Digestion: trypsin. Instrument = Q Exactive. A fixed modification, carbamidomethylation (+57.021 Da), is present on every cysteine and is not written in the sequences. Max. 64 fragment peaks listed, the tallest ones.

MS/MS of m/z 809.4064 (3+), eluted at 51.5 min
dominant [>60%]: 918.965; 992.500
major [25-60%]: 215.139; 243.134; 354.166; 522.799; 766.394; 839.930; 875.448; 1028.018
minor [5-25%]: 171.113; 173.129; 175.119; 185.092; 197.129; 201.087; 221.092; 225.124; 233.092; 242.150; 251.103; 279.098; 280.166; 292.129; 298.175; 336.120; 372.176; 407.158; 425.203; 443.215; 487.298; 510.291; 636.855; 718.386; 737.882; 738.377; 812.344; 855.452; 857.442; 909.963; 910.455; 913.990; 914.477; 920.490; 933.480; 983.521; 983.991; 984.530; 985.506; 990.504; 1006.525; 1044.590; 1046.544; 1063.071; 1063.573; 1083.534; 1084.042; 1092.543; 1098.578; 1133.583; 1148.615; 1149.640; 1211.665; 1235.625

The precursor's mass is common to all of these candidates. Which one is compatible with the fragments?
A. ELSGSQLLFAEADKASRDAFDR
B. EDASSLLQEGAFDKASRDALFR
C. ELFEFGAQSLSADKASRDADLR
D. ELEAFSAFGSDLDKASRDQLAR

Option D.

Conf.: high
Peak assignments: 175.119 y1, 201.087 internal-EA, 215.139 a2, 225.124 b2-H2O, 242.150 internal-QL, 243.134 b2, 292.129 internal-FGS, 354.166 b3-H2O, 372.176 b3, 407.158 internal-FGSD, 425.203 b4-H2O, 443.215 b4, 487.298 y4, 522.799 y9^2, 636.855 y11^2, 737.882 y13^2, 738.377 y13^2 13C, 766.394 y14^2, 839.930 y15^2, 875.448 y16^2, 909.963 y17-H2O^2, 910.455 y17-NH3^2, 918.965 y17^2, 983.991 y18-NH3^2, 992.500 y18^2, 1028.018 y19^2, 1044.590 y9, 1083.534 y20-H2O^2, 1084.042 y20-H2O^2 13C, 1092.543 y20^2